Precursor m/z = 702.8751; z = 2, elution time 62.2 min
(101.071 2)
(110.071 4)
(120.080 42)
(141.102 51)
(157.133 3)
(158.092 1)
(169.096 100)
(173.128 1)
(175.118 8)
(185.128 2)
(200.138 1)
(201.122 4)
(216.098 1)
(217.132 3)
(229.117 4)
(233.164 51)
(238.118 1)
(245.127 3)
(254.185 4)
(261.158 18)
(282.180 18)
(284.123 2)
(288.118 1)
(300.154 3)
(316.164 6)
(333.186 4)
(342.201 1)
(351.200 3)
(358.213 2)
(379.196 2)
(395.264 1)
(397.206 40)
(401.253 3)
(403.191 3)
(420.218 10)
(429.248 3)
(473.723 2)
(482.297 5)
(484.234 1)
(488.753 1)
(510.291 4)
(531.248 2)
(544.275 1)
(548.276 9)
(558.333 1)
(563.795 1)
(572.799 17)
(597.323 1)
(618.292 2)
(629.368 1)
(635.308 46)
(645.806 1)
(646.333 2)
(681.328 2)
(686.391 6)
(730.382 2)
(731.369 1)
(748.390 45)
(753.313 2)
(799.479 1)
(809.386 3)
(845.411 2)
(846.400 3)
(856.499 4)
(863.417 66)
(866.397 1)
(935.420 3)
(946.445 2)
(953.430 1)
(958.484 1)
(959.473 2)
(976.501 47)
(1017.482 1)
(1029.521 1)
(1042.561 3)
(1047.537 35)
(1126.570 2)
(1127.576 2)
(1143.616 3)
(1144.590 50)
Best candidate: IFPAIDISQSGTR, probability 99%
Formula: C62H101N17O20 | Monoisotopic mass: 1403.7409 Da | Precursor error: -3.7 ppm | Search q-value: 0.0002 | Protein: Transcription termination factor Rho (rho, A0A0K2G8R5) | Neutral mass: 1403.736 Da | Order not shown by the fragments: G11-T12
Interpreted peaks:
- imm Q, 101.071
- imm F, 120.080
- internal PA-CO, 141.102
- internal AI-CO, 157.133
- y1-NH3, 158.092
- internal PA, 169.096
- internal IS-CO, 173.128
- y1, 175.118
- internal AI, 185.128
- internal IS, 201.122
- internal SQ, 216.098
- internal FP-CO, 217.132
- internal ID, 229.117
- a2, 233.164
- internal FP, 245.127
- b2, 261.158
- internal PAI, 282.180
- internal AID, 300.154
- y3-NH3, 316.164
- y3, 333.186
- internal IDI, 342.201
- b3, 358.213
- internal PAID, 397.206
- a4, 401.253
- y4-NH3, 403.191
- y4, 420.218
- b4, 429.248
- y9++, 488.753
- internal PAIDI, 510.291
- y5-NH3, 531.248
- y5, 548.276
- y11-H2O++, 563.795
- y11++, 572.799
- internal PAIDIS, 597.323
- y6, 635.308
- y12++, 646.333
- y7-H2O, 730.382
- y7-NH3, 731.369
- y7, 748.390
- y8-H2O, 845.411
- y8, 863.417
- y9-H2O, 958.484
- y9-NH3, 959.473
- y9, 976.501
- y10-H2O, 1029.521
- y10, 1047.537
- y11-H2O, 1126.570
- y11-H2O isotope, 1127.576
- y11, 1144.590
Likely co-fragmented peptide: TLNHGDDISLQVVEATTAHQQYGTGR (4+), giving y6 681.328, b7 753.313, y7 809.386, b8 866.397, y8 946.445, b9 953.430, y9 1017.482

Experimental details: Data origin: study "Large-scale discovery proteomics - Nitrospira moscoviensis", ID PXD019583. Source species: Nitrospira moscoviensis. Experimental condition: run type: fraction series; strain: M-1; genome: NZ_CP011801.1; material: cells; medium: NOB mineral salts medium with nitrite; setting: membrane bioreactor, steady state; extract: soluble protein fraction, high pH reversed-phase fractionated; fraction: high pH fraction 7. The peptides come from proteins digested with trypsin. Instrument | Q Exactive.